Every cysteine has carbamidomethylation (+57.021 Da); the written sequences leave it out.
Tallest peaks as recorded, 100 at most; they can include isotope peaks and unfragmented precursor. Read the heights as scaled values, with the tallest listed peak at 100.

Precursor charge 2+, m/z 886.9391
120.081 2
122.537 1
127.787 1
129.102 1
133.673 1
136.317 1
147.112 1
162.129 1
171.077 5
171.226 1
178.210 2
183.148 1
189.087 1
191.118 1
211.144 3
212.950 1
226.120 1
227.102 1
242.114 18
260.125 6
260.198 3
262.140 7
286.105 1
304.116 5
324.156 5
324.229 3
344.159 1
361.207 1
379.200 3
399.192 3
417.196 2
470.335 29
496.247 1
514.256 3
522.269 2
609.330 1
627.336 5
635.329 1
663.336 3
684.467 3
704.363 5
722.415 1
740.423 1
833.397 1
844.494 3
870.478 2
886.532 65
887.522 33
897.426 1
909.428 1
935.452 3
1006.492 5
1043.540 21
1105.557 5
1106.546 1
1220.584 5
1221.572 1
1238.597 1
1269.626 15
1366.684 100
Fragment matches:
| m/z | ion |
|---|---|
| 147.11 | y(1) |
| 262.14 | y(2) |
| 361.21 | y(3) |
| 704.36 | y(8) |
| 833.40 | y(9) |
| 417.20 | y(9)^2 |
| 1043.54 | y(11) |
| 522.27 | y(11)^2 |
| 1269.63 | y(13) |
| 635.33 | y(13)^2 |
| 1366.68 | y(14) |
| 189.09 | b(2) |
| 260.13 | b(3) |
| 129.10 | y(1)-H2O |
| 171.08 | b(2)-H2O |
| 242.11 | b(3)-H2O |
| 183.15 | int PL-CO |
| 211.14 | int PL |
| 227.10 | int PE |
| 324.16 | int PPE |
| 663.34 | int PPEPLE |
| 120.08 | imm. F |
Ranking:
1. STAFPPEPLEGGSAAVDK	confident, 99%
Backbone bonds with an ion: 10 of 17 | Order not shown by the fragments: S1-T2, P6-E7, P8-L9, G11-A15

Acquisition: The study covers Spodoptera frugiperda and Trichoplusia ni. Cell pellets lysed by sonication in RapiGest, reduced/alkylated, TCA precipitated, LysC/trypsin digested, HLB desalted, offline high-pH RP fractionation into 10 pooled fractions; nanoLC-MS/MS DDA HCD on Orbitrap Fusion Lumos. The proteins underwent trypsin digestion. Processing: isotope clusters collapsed and converted to charge 1; other peaks left as measured.